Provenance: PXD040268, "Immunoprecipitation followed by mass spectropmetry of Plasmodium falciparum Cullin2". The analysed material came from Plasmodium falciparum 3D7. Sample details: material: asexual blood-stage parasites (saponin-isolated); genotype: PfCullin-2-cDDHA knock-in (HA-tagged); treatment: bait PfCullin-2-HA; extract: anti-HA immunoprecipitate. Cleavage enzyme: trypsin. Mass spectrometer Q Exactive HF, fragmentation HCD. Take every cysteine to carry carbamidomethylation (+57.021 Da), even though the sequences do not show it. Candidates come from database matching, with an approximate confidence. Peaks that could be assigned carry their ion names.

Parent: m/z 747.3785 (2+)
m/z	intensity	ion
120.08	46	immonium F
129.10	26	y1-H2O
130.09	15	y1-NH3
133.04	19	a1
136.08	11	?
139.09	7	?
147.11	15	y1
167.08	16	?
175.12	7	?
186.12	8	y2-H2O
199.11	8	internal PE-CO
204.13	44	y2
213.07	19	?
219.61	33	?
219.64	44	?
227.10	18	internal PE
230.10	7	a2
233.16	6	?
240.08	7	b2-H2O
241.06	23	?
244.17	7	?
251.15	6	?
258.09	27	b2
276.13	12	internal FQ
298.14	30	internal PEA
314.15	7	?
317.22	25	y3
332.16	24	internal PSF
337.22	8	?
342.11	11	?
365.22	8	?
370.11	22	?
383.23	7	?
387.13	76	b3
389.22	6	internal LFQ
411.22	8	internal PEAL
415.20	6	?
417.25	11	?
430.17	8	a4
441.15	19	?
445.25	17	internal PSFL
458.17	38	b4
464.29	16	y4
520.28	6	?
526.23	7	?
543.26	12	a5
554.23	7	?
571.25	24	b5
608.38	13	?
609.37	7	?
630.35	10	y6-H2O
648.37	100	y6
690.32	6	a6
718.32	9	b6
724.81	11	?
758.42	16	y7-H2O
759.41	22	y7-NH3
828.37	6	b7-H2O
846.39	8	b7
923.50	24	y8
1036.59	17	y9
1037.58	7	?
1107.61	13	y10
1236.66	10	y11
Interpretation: CPEALFQPSFLGK (prob. 99%)
PTMs: only the fixed ones
Formula: C69H104N16O19S
Calculated mass: 1492.7384 Da
Precursor error: +2.7 ppm
Backbone bonds with an ion: 10 of 12
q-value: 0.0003
Taxon: Plasmodium falciparum